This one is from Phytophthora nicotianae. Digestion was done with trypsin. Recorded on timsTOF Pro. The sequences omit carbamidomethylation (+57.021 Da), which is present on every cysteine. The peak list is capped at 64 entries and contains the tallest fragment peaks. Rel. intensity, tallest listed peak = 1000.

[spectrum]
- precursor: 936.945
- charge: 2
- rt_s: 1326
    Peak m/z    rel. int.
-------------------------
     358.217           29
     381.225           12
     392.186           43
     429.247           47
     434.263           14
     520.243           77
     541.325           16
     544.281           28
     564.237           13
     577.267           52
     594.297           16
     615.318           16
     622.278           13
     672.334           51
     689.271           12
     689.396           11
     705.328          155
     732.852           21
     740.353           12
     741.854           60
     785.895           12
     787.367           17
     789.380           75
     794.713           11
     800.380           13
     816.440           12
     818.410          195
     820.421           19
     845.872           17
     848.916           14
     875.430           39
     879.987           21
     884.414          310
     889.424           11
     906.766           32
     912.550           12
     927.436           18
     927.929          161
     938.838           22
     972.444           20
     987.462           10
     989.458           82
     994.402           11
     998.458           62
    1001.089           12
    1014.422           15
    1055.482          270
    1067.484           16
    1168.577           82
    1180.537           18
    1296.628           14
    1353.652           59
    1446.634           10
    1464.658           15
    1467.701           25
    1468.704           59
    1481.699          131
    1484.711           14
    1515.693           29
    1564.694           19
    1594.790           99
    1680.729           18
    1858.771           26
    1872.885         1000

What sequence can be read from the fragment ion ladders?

The 2+ precursor ion, m/z 936.945, has neutral mass 1871.875 Da.

Stepping through the y ions from the C-terminus, beginning from water plus a proton (19.018):
y(n) 358.217: +339.199 = a stretch that the mass alone does not identify
y(n) 429.247: +71.030 = A
y(n) 544.281: +115.034 = D
y(n) 615.318: +71.037 = A
y(n) 672.334: +57.016 = G
y(n) 787.367: +115.033 = D
y(n) 884.414: +97.047 = P
y(n) 998.458: +114.044 = N
y(n) 1055.482: +57.024 = G
y(n) 1168.577: +113.095 = L/I
y(n) 1296.628: +128.051 = Q
y(n) 1353.652: +57.024 = G
y(n) 1481.699: +128.047 = Q
y(n) 1594.790: +113.091 = L/I
How far from the last y ion to MH+? 278.09 = perhaps D + Y, or F + M, or M + M(+15.99) (order unknown)

In the b series, reading runs from the N-terminus and begins at a proton (1.007):
b(n) 392.186: +391.179 = a stretch that the mass alone does not identify
b(n) 520.243: +128.057 = Q
b(n) 577.267: +57.024 = G
b(n) 705.328: +128.061 = Q
b(n) 818.410: +113.082 = L/I
b(n) 875.430: +57.020 = G
b(n) 989.458: +114.028 = N

Sequence with mass gaps: (278.09 Da)LQGQLGNPDGADA(339.199 Da). L stands for leucine or isoleucine, which have the same mass.

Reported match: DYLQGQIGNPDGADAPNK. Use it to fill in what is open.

278.09: DY, 278.090 by calculation
339.199: PNK, 339.191 by calculation
Total: 1871.865 Da calculated, 1871.875 Da from the precursor.

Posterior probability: 0.99
Explained peaks:
mz,ion
358.22,y3
392.19,b3
429.25,y4
520.24,b4
544.28,y5
577.27,b5
615.32,y6
672.33,y7
705.33,b6
732.85,y15-NH3(2+)
787.37,y8
789.38,y16-NH3(2+)
818.41,b7
875.43,b8
884.41,y9
927.93,precursor-H2O(2+)
972.44,b9-NH3
989.46,b9
998.46,y10
1055.48,y11
1168.58,y12
1296.63,y13
1353.65,y14
1464.66,y15-NH3
1481.70,y15
1515.69,b15
1594.79,y16
1872.89,precursor